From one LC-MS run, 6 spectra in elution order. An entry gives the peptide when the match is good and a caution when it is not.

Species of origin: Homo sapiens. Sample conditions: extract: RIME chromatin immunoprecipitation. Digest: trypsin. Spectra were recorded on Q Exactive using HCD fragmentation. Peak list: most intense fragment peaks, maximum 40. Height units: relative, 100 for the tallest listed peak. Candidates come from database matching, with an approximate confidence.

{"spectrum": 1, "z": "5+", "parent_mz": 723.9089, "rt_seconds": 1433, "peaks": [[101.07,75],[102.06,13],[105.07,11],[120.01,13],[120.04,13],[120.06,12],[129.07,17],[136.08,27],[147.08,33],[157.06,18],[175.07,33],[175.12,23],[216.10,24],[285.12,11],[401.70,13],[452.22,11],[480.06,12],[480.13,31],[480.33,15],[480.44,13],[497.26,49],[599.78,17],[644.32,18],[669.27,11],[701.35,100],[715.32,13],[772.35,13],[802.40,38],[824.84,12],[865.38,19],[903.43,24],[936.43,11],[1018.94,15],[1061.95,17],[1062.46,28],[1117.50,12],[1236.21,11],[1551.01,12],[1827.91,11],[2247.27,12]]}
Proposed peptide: SSQSNYGQHGSGSSQSSGYGQ[Deamidated]HGSSSGQTTGFGQHR - 0.75; or SSQSNYGQHGSGSSQSSGYGQHGSSSGQ[Deamidated]TTGFGQHR - 0.10; or another sequence or form - 0.15
Matched peaks (top candidate): y(1) = 175.12, y(4) = 497.26, y(5) = 644.32, y(6) = 701.35, y(7) = 802.40, y(7)++ = 401.70, y(8) = 903.43, y(8)++ = 452.22, y(15)++ = 772.35, y(17)++ = 865.38, y(20)++ = 1018.94, y(21)++ = 1062.46, b(2) = 175.07, b(2)-H2O = 157.06, b(3)-H2O = 285.12, b(17)-H2O++ = 824.84, a(2) = 147.08, int SQ = 216.10, immonium Q = 101.07, immonium Y = 136.08

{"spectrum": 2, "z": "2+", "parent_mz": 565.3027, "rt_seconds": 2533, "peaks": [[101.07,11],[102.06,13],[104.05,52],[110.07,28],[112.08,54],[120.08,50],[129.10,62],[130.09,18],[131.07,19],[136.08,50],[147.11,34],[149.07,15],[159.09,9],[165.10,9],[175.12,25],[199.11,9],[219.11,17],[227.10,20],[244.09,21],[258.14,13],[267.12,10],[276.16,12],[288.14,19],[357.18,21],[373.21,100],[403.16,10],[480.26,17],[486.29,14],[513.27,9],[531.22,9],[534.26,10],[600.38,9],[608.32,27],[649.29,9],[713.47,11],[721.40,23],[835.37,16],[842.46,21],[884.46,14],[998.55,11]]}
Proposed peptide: [Formyl]-MKDQLLPEK - 0.45; or MK[Formyl]DQLLPEK - 0.45
Matched peaks (top candidate): y(1) = 147.11, y(2) = 276.16, y(3) = 373.21, y(4) = 486.29, y(7) = 842.46, b(2) = 288.14, b(3) = 403.16, b(4) = 531.22, y(1)-H2O = 129.10, y(1)-NH3 = 130.09, y(2)-H2O = 258.14, int DQL = 357.18, immonium Q = 101.07, immonium E = 102.06, immonium M = 104.05

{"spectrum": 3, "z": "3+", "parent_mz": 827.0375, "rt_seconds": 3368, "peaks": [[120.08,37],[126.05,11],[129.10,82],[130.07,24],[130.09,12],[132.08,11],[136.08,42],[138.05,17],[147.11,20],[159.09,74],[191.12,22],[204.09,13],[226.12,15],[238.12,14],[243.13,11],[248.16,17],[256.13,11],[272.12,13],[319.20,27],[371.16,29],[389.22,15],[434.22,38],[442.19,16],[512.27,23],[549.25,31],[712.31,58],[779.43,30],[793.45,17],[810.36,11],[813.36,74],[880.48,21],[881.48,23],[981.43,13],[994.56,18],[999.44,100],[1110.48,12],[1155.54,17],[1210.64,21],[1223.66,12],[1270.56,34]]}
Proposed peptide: AFKQYANDN[Deamidated]GVDGVWTYDDATK - 0.80; or AFKQYAN[Deamidated]DNGVDGVWTYDDATK - 0.15
Matched peaks (top candidate): y(1) = 147.11, y(2) = 248.16, y(3) = 319.20, y(4) = 434.22, y(5) = 549.25, y(6) = 712.31, y(7) = 813.36, y(8) = 999.44, y(10) = 1155.54, y(11) = 1270.56, b(10) = 1110.48, y(1)-H2O = 129.10, y(1)-NH3 = 130.09, y(8)-H2O = 981.43, a(2) = 191.12, int N[Deamidated]GV = 272.12, immonium F = 120.08, immonium Y = 136.08, immonium W = 159.09

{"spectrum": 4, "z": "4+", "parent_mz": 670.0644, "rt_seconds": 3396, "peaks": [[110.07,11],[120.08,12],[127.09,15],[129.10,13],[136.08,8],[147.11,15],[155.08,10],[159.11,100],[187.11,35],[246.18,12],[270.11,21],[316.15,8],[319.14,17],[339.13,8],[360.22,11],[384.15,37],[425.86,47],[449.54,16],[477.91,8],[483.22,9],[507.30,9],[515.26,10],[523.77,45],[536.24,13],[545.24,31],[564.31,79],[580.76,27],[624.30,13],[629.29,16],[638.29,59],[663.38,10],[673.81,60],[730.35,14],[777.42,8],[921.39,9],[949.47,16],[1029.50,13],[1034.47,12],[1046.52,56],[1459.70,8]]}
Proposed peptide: unknown

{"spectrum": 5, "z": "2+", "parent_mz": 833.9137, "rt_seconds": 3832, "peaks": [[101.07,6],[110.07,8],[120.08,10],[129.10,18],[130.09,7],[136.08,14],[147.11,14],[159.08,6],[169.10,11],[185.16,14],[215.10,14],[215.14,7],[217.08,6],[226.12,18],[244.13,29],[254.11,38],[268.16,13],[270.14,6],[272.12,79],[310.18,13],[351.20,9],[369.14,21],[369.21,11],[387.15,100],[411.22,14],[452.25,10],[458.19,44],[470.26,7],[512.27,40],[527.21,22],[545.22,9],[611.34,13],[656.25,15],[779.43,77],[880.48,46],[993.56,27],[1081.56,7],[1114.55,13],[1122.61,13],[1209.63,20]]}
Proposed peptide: LDDGGSEIINYTLEK - 0.90
Bonds covered: 5 of 14 | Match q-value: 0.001 | Order not fixed by the main ion series: L1-G5, I9-E14
Matched peaks: y(1) = 147.11, y(7) = 880.48, y(8) = 993.56, y(9) = 1122.61, y(10) = 1209.63, b(5) = 458.19, b(6) = 545.22, y(1)-H2O = 129.10, y(1)-NH3 = 130.09, b(6)-H2O = 527.21, b(7)-H2O = 656.25, int EIIN = 470.26, immonium Y = 136.08

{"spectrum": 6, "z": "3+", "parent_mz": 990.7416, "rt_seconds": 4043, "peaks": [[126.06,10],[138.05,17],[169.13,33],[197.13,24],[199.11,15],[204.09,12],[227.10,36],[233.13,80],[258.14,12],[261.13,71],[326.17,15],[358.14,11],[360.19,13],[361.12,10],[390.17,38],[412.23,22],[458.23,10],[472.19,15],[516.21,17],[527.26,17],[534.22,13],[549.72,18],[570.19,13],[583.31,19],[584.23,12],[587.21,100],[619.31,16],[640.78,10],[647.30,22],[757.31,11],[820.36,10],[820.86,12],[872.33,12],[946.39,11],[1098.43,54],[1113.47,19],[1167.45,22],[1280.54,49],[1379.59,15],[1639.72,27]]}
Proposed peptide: M[Oxidation]LESGLPEMNDPYVLS[Phospho]PEDDDDHQK - 0.99
Bonds covered: 9 of 24 | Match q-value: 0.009 | Order not fixed by the main ion series: M1-L2, S4-G5, P7-S16, P17-E18, H23-K25
Matched peaks: y(3) = 412.23, y(4) = 527.26, y(6) = 757.31, y(7) = 872.33, y(9) = 1098.43, y(9)++ = 549.72, b(2) = 261.13, b(3) = 390.17, b(5) = 534.22, b(6) = 647.30, y(2)-NH3 = 258.14, y(10)-H3PO4 = 1167.45, y(10)-H3PO4++ = 584.23, y(11)-H3PO4 = 1280.54, y(11)-H3PO4++ = 640.78, y(14)-H3PO4 = 1639.72, y(14)-H3PO4++ = 820.36, y(19)-H3PO4++ = 1113.47, b(2)-CH4SO = 197.13, b(3)-CH4SO = 326.17, b(5)-H2O = 516.21, b(6)-CH4SO = 583.31, a(2) = 233.13, a(6) = 619.31, int PE-CO = 199.11, int PE = 227.10, int PEM = 358.14, int PYV = 360.19, int MND = 361.12, int PEMN = 472.19, int PEMND = 587.21, y(14)-H3PO4++ M+1 = 820.86